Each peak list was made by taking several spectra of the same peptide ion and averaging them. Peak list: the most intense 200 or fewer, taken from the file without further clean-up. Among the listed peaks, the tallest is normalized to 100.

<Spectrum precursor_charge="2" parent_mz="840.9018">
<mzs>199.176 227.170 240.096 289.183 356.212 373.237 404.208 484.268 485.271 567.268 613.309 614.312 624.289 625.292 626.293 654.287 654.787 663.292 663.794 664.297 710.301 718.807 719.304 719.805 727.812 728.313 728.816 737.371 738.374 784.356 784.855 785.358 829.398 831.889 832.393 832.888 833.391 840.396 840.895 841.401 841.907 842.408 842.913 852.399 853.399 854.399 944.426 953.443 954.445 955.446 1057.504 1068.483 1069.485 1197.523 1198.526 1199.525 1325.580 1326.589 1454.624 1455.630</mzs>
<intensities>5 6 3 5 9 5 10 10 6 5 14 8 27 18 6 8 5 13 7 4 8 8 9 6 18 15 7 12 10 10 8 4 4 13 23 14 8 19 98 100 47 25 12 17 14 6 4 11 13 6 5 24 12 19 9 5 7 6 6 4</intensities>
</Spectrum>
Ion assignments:
ion	m/z
y3 +AAK	289.18
y4 +D	404.21
y5 +Y	567.27
y6 +G	624.29
y7 +L	737.37
y8 +D	852.40
y9 +T	953.44
y10 +N(+0.98)	1068.48
y11 +E	1197.52
y12 +Q	1325.58
y12²⁺	663.29
y13 +E	1454.62
y13²⁺	727.81
y14²⁺ +L	784.36
b2 +LL	227.17
b3 +E	356.21
b4 +Q	484.27
b5 +E	613.31
b7 +N(+0.98)T	829.40
b8 +D	944.43
b9 +L	1057.50
y12-H2O²⁺	654.29
y13-H2O²⁺	718.81
y13-NH3²⁺	719.30
a2	199.18
prec-H2O²⁺	831.89
prec-NH3²⁺	832.39
prec²⁺	840.90
b4 13C	485.27
b5 13C	614.31
y6 13C	625.29
y6 13C2	626.29
y12-H2O²⁺ 13C	654.79
y12²⁺ 13C	663.79
y12²⁺ 13C2	664.30
y13-NH3²⁺ 13C	719.81
y13²⁺ 13C	728.31
y13²⁺ 13C2	728.82
y7 13C	738.37
y14²⁺ 13C	784.86
y14²⁺ 13C2	785.36
prec-NH3²⁺ 13C	832.89
prec-NH3²⁺ 13C2	833.39
prec²⁺ 13C	841.40
prec²⁺ 13C2	841.91
prec²⁺ 13C3	842.41
y8 13C	853.40
y8 13C2	854.40
y9 13C	954.45
y9 13C2	955.45
y10 13C	1069.49
y11 13C	1198.53
y11 13C2	1199.53
y12 13C	1326.59
y13 13C	1455.63
Ranked matches:
1. LLEQEN(+0.98)TDLGYDAAK (0.99)
Modifications: deamidation on N6; Molecular formula: C72H113N17O29; Monoisotopic mass: 1679.7890 Da; Protein's organism: Zea mays

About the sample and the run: The sample was sourced from Zea mays. Fragmentation used: CID.